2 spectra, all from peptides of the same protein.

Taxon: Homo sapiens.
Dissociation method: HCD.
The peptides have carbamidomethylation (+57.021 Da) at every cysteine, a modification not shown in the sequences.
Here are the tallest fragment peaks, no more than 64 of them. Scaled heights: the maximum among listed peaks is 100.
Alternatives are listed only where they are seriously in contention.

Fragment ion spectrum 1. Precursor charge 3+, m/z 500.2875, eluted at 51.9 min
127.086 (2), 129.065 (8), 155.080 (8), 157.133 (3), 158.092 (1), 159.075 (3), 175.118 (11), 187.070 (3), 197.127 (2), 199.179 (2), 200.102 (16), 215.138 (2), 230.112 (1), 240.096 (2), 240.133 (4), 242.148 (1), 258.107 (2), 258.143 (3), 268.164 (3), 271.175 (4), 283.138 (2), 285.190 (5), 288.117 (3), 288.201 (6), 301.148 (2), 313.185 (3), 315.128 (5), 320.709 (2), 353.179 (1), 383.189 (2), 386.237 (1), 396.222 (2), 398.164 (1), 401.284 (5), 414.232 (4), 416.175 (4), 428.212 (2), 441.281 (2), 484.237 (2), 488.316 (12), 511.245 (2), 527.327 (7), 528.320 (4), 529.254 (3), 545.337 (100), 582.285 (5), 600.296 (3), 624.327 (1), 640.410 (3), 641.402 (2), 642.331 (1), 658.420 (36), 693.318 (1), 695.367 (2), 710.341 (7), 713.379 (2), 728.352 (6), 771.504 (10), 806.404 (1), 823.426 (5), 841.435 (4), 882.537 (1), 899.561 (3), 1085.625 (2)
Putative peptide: GAALTGEQLLGSLLR
Match confidence: very strong, 99%
Lower-ranked matches: -
Annotated peaks: 545.337 is y5, 658.420 is y6, 200.102 is b3, 488.316 is y4, 175.118 is y1, 771.504 is y7, 129.065 is b2, 710.341 is b8-18, 527.327 is y5-18, 728.352 is b8, 288.201 is y2, 401.284 is y3, 582.285 is b7-18, 285.190 is a4, 315.128 is GEQ internal, 823.426 is b9-18, 240.133 is LGS-18 internal, 416.175 is TGEQ internal, 841.435 is b9, 271.175 is y2-17, 414.232 is b5, 288.117 is TGE internal, 600.296 is b7, 313.185 is b4, 187.070 is GE internal, 159.075 is TG internal, 899.561 is y8, 640.410 is y6-18, 258.143 is LGS internal, 240.096 is EQ-18 internal, 258.107 is EQ internal, 396.222 is b5-18, 197.127 is LT-18 internal, 441.281 is y8-18^2+, 428.212 is GEQL internal, 215.138 is LT internal, 1085.625 is y10, 320.709 is y6-18^2+, 230.112 is EQ-28 internal, 242.148 is QL internal, 158.092 is y1-17, 882.537 is y8-17, 386.237 is a5

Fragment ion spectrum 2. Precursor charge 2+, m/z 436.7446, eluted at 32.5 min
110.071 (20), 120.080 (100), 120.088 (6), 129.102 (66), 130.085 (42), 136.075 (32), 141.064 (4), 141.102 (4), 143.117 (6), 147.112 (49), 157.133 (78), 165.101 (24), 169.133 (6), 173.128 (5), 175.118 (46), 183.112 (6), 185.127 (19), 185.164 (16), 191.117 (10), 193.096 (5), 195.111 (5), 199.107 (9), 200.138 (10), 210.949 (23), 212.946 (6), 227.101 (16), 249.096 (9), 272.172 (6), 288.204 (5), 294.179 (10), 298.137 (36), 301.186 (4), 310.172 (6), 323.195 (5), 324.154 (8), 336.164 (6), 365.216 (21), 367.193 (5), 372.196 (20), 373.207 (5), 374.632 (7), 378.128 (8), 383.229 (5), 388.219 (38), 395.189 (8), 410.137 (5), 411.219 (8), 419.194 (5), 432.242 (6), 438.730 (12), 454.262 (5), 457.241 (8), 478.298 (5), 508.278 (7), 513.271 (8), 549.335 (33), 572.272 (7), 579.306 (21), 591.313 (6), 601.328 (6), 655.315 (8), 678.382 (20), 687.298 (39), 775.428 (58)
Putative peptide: PPEALAFK
Match confidence: very strong, 99%
Lower-ranked matches: -
Annotated peaks: 120.080 is Imm-F, 129.102 is y1-18, 775.428 is y7, 147.112 is y1, 130.085 is y1-17, 388.219 is y7^2+, 298.137 is PEA internal, 549.335 is y5, 579.306 is b6, 365.216 is y3, 678.382 is y6, 294.179 is y2, 411.219 is PEAL internal, 324.154 is b3, 395.189 is b4, 508.278 is b5, 478.298 is y4, 195.111 is b2, 367.193 is a4

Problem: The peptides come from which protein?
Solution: Left-right determination factor 1 (LEFTY1, O75610).

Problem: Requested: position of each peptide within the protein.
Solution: GAALTGEQLLGSLLR (19-33), PPEALAFK (300-307).

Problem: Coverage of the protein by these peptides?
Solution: A total of 23 of 366 residues (6%).